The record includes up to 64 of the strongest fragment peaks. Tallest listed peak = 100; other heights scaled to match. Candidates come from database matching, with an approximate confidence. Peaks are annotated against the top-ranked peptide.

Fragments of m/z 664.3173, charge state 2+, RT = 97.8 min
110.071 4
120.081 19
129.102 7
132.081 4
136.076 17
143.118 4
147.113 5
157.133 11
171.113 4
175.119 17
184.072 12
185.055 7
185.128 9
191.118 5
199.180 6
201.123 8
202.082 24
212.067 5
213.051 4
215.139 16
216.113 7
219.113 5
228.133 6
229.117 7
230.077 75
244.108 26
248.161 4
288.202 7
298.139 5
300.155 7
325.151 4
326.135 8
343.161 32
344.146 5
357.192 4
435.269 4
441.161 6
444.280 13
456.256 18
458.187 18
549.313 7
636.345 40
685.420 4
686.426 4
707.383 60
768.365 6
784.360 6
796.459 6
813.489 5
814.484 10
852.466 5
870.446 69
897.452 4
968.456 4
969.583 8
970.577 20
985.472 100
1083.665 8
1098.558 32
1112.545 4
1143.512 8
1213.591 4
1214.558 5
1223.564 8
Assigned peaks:
  175.119 y1 +R
  288.202 y2 +L
  435.269 y3 +F
  549.313 y4 +N
  636.345 y5 +S
  707.383 y6 +A
  870.446 y7 +Y
  985.472 y8 +D
  1098.558 y9 +L
  1213.591 y10 +D
  230.077 b2 +ND
  343.161 b3 +L
  458.187 b4 +D
  212.067 b2-H2O
  213.051 b2-NH3
  325.151 b3-H2O
  326.135 b3-NH3
  441.161 b4-NH3
  202.082 a2
  201.123 DL-CO internal
  229.117 DL internal
  344.146 DLD internal
  120.081 imm. F
  136.076 imm. Y
Call: NDLDYASNFLR, probability 0.99
Precursor error: -0.3 ppm | Matched intensity: 65% | Bond coverage: 10 of 10 | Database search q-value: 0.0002 | Observed mass: 1326.620 Da | Stretches of unproven order: none

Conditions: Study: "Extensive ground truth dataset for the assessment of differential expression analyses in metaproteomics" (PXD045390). The digestion used trypsin. Peptides were fragmented with HCD and the spectra were recorded on Orbitrap Exploris 480.